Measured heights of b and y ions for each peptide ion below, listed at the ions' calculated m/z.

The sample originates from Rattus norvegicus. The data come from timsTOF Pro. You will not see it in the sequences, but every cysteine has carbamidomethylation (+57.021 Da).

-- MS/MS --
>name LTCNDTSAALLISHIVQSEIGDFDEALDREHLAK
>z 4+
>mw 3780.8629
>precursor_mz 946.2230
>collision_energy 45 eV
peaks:
331.234: 247 [y3], 468.293: 327 [y4], 604.240: 142 [b5], 753.437: 451 [y6], 808.389: 1000 [y14²⁺]
855.448: 500 [b16²⁺], 863.356: 488 [b8], 864.931: 210 [y15²⁺], 919.477: 629 [b17²⁺], 934.393: 68 [b9]
981.548: 284 [y8], 1036.998: 432 [y18²⁺], 1086.532: 222 [y19²⁺], 1143.074: 414 [y20²⁺], 1160.562: 395 [b11]
1255.120: 271 [y22²⁺], 1296.654: 426 [y11]

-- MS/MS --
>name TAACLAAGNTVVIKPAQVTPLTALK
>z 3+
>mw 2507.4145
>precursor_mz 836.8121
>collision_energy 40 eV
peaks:
260.197: 369 [y2], 404.160: 480 [b4], 432.282: 313 [y4], 485.800: 458 [y9²⁺], 517.244: 330 [b5]
569.845: 318 [y11²⁺], 588.281: 849 [b6], 633.893: 598 [y12²⁺], 642.419: 927 [y6], 659.318: 547 [b7]
690.435: 357 [y13²⁺], 716.340: 514 [b8], 739.969: 324 [y14²⁺], 743.466: 659 [y7], 789.503: 235 [y15²⁺]
830.383: 302 [b9], 840.027: 318 [y16²⁺], 842.535: 296 [y8], 897.048: 525 [y17²⁺], 925.559: 883 [y18²⁺]
931.430: 246 [b10], 961.078: 944 [y19²⁺], 996.596: 1000 [y20²⁺], 1030.499: 274 [b11], 1041.630: 268 [y10]
1053.138: 447 [y21²⁺], 1089.601: 374 [b22²⁺], 1129.567: 262 [b12], 1133.154: 715 [y22²⁺], 1138.683: 268 [y11]
1168.672: 291 [y23²⁺], 1242.651: 346 [b13], 1266.778: 140 [y12], 1379.862: 380 [y13]

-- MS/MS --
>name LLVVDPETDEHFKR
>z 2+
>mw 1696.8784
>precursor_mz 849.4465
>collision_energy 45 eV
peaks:
450.282: 370 [y3], 587.341: 570 [y4], 1158.554: 1000 [y9], 1248.611: 110 [b11], 1273.581: 200 [y10]
1372.649: 200 [y11]

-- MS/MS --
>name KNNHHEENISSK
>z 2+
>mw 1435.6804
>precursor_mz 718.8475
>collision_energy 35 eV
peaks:
234.145: 350 [y2], 321.177: 663 [y3], 434.261: 562 [y4], 494.247: 650 [b4], 548.304: 875 [y5]
631.306: 513 [b5], 760.349: 137 [b6], 806.389: 1000 [y7], 943.448: 387 [y8], 1003.434: 725 [b8]
1116.518: 638 [b9], 1203.550: 975 [b10], 1308.593: 575 [y11]

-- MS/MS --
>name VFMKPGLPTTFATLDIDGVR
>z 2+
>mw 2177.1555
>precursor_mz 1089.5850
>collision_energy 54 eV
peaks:
331.209: 973 [y3], 506.280: 784 [b4], 559.320: 662 [y5], 773.438: 771 [b7], 959.516: 1000 [y9]
1405.732: 689 [y13], 1672.891: 487 [y16]

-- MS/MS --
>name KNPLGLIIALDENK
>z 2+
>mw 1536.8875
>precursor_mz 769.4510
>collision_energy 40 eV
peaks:
261.156: 1000 [y2], 340.198: 811 [b3], 390.198: 488 [y3], 453.282: 559 [b4], 505.225: 197 [y4]
618.309: 402 [y5], 623.388: 677 [b6], 689.346: 716 [y6], 736.472: 323 [b7], 802.430: 536 [y7]
849.556: 362 [b8], 915.515: 71 [y8], 920.593: 79 [b9], 1028.599: 449 [y9], 1033.677: 268 [b10]
1085.620: 457 [y10], 1148.704: 441 [b11], 1198.704: 354 [y11], 1277.746: 346 [b12], 1295.757: 417 [y12]
1409.800: 465 [y13]

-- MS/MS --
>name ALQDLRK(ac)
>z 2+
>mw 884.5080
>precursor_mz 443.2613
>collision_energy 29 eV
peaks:
313.187: 273 [b3], 345.224: 241 [y2], 428.214: 139 [b4], 458.309: 486 [y3], 573.336: 910 [y4]
697.399: 220 [b6], 701.394: 1000 [y5], 814.478: 294 [y6]

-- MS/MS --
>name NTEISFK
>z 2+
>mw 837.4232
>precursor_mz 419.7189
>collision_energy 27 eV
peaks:
294.181: 465 [y2], 381.213: 813 [y3], 494.297: 1000 [y4], 623.340: 387 [y5], 724.388: 581 [y6]